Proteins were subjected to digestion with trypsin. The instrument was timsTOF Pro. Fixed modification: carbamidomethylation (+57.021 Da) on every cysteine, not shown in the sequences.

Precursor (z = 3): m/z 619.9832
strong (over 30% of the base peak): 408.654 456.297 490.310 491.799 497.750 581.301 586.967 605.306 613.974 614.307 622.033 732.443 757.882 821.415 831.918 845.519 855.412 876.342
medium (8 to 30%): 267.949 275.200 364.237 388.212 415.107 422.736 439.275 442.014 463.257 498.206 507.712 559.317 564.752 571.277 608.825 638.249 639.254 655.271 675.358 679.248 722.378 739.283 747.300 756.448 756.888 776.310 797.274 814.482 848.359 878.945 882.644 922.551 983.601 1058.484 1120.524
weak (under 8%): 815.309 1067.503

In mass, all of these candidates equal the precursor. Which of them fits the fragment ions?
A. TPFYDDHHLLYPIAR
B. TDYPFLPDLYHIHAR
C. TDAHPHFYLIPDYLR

Choose A, TPFYDDHHLLYPIAR. Looking at matched b and y ions, we get 9 for A, 2 for B and 2 for C.

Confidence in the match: almost certain, 99%
Identified fragments: 364.237: int. HLL; 388.212: int. HHL; 439.275: y4-NH3+; 456.297: y4+; 491.799: y8++; 498.206: b8-H2O++; 608.825: y10-H2O++; 613.974: precursor-H2O+++; 614.307: precursor-NH3+++; 638.249: int. PFYDD; 675.358: y11++; 732.443: y6+; 739.283: b6+; 756.888: y12++; 821.415: y13-H2O++; 845.519: y7+; 848.359: a7+; 876.342: b7+; 878.945: y14++